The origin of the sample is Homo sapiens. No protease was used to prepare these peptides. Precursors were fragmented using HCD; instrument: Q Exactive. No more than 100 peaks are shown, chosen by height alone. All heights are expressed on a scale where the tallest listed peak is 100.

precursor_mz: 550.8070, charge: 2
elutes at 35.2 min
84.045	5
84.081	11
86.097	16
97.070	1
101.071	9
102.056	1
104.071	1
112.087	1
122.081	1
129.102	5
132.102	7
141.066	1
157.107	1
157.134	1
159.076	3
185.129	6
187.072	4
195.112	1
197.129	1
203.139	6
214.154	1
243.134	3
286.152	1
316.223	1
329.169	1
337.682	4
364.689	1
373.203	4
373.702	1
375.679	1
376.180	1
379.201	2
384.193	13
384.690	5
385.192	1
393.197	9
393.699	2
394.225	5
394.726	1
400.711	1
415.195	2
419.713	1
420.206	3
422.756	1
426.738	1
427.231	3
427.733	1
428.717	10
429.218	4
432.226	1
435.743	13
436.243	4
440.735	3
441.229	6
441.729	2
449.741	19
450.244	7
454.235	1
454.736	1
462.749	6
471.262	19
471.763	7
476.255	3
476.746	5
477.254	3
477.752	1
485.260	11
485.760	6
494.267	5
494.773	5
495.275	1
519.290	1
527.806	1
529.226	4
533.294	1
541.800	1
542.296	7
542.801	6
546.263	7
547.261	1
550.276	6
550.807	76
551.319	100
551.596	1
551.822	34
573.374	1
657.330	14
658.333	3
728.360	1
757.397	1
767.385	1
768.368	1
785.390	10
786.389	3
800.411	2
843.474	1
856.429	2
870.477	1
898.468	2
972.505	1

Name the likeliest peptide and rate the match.
REENKQIAL
Assignment confidence: secure, 99%
Lower-ranked matches: nothing close

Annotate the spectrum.
y1 at 132.102, y2 at 203.139, y3 at 316.223, b2 at 286.152, b3 at 415.195, b5 at 657.330, b5^2 at 329.169, b6 at 785.390, b6^2 at 393.197, b7 at 898.468, b7^2 at 449.741, b8^2 at 485.260, y2-H2O at 185.129, b6-H2O at 767.385, b6-NH3 at 768.368, b6-H2O^2 at 384.193, b6-NH3^2 at 384.690, b7-H2O^2 at 440.735, b7-NH3^2 at 441.229, b8-H2O^2 at 476.255, b8-NH3^2 at 476.746, a6 at 757.397, a7 at 870.477, precursor-H2O^2 at 541.800, precursor-NH3^2 at 542.296, precursor^2 at 550.807, imm(E-H2O) at 84.045, imm(K-NH3) at 84.081, imm(L/I) at 86.097, imm(Q) at 101.071, imm(E) at 102.056, imm(R-NH3) at 112.087, b6-NH3^2 iso1 at 385.192, b6^2 iso1 at 393.699, b7-NH3^2 iso1 at 441.729, b7^2 iso1 at 450.244, b8^2 iso1 at 485.760, precursor-NH3^2 iso1 at 542.801, b5 iso1 at 658.333, b6 iso1 at 786.389

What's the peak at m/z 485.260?
Ion b8^2 is the peak at m/z 485.260: the first 8 residues (REENKQIA), charge 2+.

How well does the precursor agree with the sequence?
The calculated m/z is 550.8066, so the error is +0.8 ppm.

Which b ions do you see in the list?
b2, b3, b5, b6, b7 and b8.

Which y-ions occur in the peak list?
y1, y2 and y3.